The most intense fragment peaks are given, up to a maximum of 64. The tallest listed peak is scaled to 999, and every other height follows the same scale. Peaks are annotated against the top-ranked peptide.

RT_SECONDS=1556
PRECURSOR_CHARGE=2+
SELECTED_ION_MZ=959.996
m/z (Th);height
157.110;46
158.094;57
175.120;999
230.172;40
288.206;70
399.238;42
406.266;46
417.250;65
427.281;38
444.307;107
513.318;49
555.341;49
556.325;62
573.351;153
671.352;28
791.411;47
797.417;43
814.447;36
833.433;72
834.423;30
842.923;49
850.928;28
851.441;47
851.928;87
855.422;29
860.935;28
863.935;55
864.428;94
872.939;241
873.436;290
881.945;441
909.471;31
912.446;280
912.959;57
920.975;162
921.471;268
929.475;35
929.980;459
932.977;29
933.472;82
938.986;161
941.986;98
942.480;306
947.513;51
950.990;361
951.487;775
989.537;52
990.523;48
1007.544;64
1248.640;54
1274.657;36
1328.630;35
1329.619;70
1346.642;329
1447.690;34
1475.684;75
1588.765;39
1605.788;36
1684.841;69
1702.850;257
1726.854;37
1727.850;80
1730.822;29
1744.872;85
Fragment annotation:
175.12: y1
444.31: y3
573.35: y4
851.44: y6
1007.54: y7
406.27: b1
797.42: b4
912.45: b5
1346.64: b8
1475.68: b9
1588.77: b10
1744.87: b11
872.94: b11 2+
157.11: y1-H2O
158.09: y1-NH3
427.28: y3-NH3
555.34: y4-H2O
556.33: y4-NH3
671.35: y5-NH3
833.43: y6-H2O
834.42: y6-NH3
989.54: y7-H2O
990.52: y7-NH3
1328.63: b8-H2O
1329.62: b8-NH3
1726.85: b11-H2O
1727.85: b11-NH3
863.94: b11-H2O 2+
864.43: b11-NH3 2+
1447.69: a9
950.99: prec-H2O 2+
951.49: prec-NH3 2+
399.24: int(EIR)
873.44: b11 2+ iso1
Proposed peptide: [TMTpro]-TNYNDRYDEIRR
Confidence in the match: high
Explained intensity: 60% | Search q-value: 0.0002 | Organism: Mus musculus

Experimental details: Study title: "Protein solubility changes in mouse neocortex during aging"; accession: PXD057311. Species: Mus musculus. Sample details: run type: fraction series; material: neocortex; fraction: basic pH fraction 42. Proteins were cut into peptides with trypsin. Precursors were fragmented using HCD; instrument: Orbitrap Exploris 480.